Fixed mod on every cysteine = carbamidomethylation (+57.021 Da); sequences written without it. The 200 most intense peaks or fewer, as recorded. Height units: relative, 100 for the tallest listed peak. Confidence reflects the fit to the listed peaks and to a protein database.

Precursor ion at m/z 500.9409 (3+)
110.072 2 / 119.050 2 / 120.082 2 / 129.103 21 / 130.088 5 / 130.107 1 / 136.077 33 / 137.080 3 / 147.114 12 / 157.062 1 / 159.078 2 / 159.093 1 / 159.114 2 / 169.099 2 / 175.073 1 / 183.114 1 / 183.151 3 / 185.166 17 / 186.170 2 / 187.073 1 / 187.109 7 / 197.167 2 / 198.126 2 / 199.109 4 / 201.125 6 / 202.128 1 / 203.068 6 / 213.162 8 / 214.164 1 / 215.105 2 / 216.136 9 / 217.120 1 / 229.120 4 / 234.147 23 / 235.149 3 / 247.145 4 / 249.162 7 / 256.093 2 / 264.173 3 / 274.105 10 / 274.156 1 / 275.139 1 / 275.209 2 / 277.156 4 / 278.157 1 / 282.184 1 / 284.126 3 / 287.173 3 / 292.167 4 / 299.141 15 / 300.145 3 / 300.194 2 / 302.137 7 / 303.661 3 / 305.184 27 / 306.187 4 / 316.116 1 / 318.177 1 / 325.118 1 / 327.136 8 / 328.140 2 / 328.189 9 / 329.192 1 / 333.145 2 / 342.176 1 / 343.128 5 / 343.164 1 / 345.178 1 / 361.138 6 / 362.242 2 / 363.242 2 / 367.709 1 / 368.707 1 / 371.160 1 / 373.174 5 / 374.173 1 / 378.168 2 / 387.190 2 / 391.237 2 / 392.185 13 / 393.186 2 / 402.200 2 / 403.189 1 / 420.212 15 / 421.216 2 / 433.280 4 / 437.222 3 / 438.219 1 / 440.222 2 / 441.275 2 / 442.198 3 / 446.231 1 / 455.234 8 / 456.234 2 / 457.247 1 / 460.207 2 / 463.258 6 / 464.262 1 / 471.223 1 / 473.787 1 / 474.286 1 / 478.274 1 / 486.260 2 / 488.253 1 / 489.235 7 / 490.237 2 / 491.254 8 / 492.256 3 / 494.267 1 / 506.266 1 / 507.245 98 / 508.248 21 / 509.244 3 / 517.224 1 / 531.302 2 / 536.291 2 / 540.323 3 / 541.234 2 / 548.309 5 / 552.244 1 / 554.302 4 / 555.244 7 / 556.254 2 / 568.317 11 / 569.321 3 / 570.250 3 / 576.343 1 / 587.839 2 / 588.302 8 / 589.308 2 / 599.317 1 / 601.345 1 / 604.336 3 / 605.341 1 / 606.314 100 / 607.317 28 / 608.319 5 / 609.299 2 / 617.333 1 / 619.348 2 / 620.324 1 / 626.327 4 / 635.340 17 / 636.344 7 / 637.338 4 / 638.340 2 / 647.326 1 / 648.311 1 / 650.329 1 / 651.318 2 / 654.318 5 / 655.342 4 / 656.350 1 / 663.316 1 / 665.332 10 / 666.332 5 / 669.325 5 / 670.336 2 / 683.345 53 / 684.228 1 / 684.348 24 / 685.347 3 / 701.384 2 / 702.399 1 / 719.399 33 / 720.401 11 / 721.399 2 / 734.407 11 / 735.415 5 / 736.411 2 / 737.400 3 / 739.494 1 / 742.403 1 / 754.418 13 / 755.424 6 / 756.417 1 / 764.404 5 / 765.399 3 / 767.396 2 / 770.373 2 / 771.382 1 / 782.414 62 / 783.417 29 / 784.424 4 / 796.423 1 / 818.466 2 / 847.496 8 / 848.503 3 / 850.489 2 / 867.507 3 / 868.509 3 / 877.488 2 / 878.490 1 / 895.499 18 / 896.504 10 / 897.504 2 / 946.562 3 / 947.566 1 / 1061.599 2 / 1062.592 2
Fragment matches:
| m/z | ion |
|---|---|
| 147.114 | y1 +K |
| 234.147 | y2 +S |
| 305.184 | y3 +A |
| 420.212 | y4 +D |
| 507.245 | y5 +S |
| 606.314 | y6 +V |
| 303.661 | y6^2 |
| 719.399 | y7 +L |
| 818.466 | y8 +V |
| 292.167 | b2 +KY |
| 455.234 | b3 +Y |
| 568.317 | b4 +L |
| 683.345 | b5 +D |
| 342.176 | b5^2 |
| 782.414 | b6 +V |
| 895.499 | b7 +L |
| 129.103 | y1-H2O |
| 130.088 | y1-NH3 |
| 216.136 | y2-H2O |
| 217.120 | y2-NH3 |
| 287.173 | y3-H2O |
| 402.200 | y4-H2O |
| 403.189 | y4-NH3 |
| 489.235 | y5-H2O |
| 588.302 | y6-H2O |
| 701.384 | y7-H2O |
| 274.156 | b2-H2O |
| 275.139 | b2-NH3 |
| 437.222 | b3-H2O |
| 665.332 | b5-H2O |
| 764.404 | b6-H2O |
| 877.488 | b7-H2O |
| 264.173 | a2 |
| 540.323 | a4 |
| 754.418 | a6 |
| 867.507 | a7 |
| 159.078 | int. AS |
| 159.114 | int. VS-CO |
| 169.099 | int. VS-H2O |
| 175.073 | int. SD-CO |
| 185.166 | int. VL-CO |
| 187.073 | int. DA |
| 187.109 | int. VS |
| 201.125 | int. LD-CO |
| 203.068 | int. SD |
| 213.162 | int. VL |
| 215.105 | int. DV |
| 229.120 | int. LD |
| 249.162 | int. YL-CO |
| 256.093 | int. SDA-H2O |
| 274.105 | int. SDA |
| 277.156 | int. YL |
| 282.184 | int. LVS-H2O |
| 284.126 | int. VSD-H2O |
| 299.141 | int. YY-CO |
| 300.194 | int. LVS |
| 302.137 | int. VSD |
| 327.136 | int. YY |
| 328.189 | int. LDV |
| 361.138 | int. SDAS |
| 373.174 | int. VSDA |
| 392.185 | int. YLD |
| 440.222 | int. YYL |
| 441.275 | int. LDVL |
| 491.254 | int. YLDV |
| 136.077 | imm Y |
| 130.107 | y1-H2O M+1 |
| 137.080 | imm Y M+1 |
| 186.170 | int. VL-CO M+1 |
| 202.128 | int. LD-CO M+1 |
| 214.164 | int. VL M+1 |
| 235.149 | y2 M+1 |
| 278.157 | int. YL M+1 |
| 300.145 | int. YY-CO M+1 |
| 306.187 | y3 M+1 |
| 328.140 | int. YY M+1 |
| 329.192 | int. LDV M+1 |
| 374.173 | int. VSDA M+1 |
| 393.186 | int. YLD M+1 |
| 421.216 | y4 M+1 |
| 456.234 | b3 M+1 |
| 490.237 | y5-H2O M+1 |
| 492.256 | int. YLDV M+1 |
| 508.248 | y5 M+1 |
| 569.321 | b4 M+1 |
| 589.308 | y6-H2O M+1 |
| 607.317 | y6 M+1 |
| 608.319 | y6 M+2 |
| 666.332 | b5-H2O M+1 |
| 684.348 | b5 M+1 |
| 685.347 | b5 M+2 |
| 720.401 | y7 M+1 |
| 721.399 | y7 M+2 |
| 755.424 | a6 M+1 |
| 783.417 | b6 M+1 |
| 784.424 | b6 M+2 |
| 868.509 | a7 M+1 |
| 878.490 | b7-H2O M+1 |
| 896.504 | b7 M+1 |
| 897.504 | b7 M+2 |
Top hit: KYYLDVLVSDASK
Certainty: 0.99
Modifications: none
Molecular formula: C69H109N15O22
Theoretical neutral mass: 1499.7872 Da
Mass error: +9.1 ppm
Explained intensity: 81%
Backbone bonds with an ion: 11 of 12
Species: Homo sapiens
Order not shown by the fragments: K1-Y2

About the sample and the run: Species sampled: Homo sapiens. Fragmentation was carried out by HCD.